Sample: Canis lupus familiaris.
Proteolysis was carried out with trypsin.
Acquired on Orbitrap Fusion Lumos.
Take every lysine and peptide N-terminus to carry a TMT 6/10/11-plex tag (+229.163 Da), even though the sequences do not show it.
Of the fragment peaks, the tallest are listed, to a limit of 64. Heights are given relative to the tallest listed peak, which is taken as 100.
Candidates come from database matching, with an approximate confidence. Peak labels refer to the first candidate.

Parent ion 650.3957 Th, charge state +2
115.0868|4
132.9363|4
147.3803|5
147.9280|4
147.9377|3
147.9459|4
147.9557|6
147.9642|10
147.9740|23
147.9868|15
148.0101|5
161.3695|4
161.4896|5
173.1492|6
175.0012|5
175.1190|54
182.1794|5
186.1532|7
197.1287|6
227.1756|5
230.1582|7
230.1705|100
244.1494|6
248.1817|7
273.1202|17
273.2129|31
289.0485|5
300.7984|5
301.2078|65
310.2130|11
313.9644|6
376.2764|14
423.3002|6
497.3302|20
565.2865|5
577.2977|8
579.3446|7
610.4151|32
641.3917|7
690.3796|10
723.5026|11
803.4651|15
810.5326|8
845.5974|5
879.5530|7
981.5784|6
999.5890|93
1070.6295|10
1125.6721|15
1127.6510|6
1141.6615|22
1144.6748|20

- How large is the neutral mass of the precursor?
  Neutral mass: 1298.777 Da; formula: (m/z − 1.00728) × 2.

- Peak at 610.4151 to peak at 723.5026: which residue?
  The residue mass of leucine or isoleucine (L/I) is 113.0841, which matches the gap of 113.0875.

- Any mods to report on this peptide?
  No, none.

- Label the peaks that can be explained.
  * 175.1190 = y1
* 197.1287 = int PV
* 227.1756 = int LL
* 230.1705 = tag ion
* 273.1202 = y2-NH3
* 273.2129 = a1
* 301.2078 = b1
* 310.2130 = int PVL
* 423.3002 = int PVLL
* 497.3302 = b3
* 577.2977 = y5
* 610.4151 = b4
* 641.3917 = precursor-H2O++
* 690.3796 = y6
* 723.5026 = b5
* 803.4651 = y7
* 810.5326 = b6
* 879.5530 = b7-H2O
* 981.5784 = y9-H2O
* 999.5890 = y9
* 1125.6721 = b9

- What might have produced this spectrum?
  APVLLSSLDR (99%)

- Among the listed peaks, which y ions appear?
  y1, y5, y6, y7 and y9.

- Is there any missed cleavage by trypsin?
  No missed sites.

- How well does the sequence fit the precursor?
  The error is +0.6 ppm, given a calculated m/z of 650.3953.